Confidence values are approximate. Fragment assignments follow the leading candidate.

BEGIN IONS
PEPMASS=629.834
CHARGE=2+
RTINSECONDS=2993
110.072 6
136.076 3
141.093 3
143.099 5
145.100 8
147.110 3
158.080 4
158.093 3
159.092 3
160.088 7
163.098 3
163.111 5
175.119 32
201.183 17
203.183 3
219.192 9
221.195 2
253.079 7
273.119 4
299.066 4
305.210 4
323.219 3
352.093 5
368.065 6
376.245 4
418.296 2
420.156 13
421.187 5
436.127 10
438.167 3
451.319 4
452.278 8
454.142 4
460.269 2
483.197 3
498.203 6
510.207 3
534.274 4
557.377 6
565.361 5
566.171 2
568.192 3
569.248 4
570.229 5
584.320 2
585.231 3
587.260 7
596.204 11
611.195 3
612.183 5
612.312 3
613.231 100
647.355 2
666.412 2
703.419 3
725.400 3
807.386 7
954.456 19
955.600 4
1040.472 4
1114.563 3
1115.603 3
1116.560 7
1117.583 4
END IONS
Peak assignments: 175.119 y1 +R | 421.187 y3 +MD | 534.274 y4 +L | 647.355 y5 +I | 807.386 y6 +C(cam) | 452.278 b1 +(itraq8)-F | 612.312 b2 +C(cam) | 725.400 b3 +I | 158.093 y1-NH3 | 273.119 y2-NH3 | 584.320 a2
Possible peptides:
1. (itraq8)-FC(cam)ILMDR | confident
Mods: an iTRAQ 8-plex tag on the N-terminus and carbamidomethylation on C2 | Theoretical neutral mass: 1257.6517 Da | Backbone bonds with an ion: 5 of 6 | Protein: Succinate--CoA ligase [GDP-forming] subunit beta, mitochondrial (C7M84_020658, A0A423U904) | Peptide ends: one end was not made by the enzyme

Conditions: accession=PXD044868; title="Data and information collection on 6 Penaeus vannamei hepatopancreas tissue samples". The sample comes from Penaeus vannamei. Digest: trypsin. The instrument in this experiment was Q Exactive HF.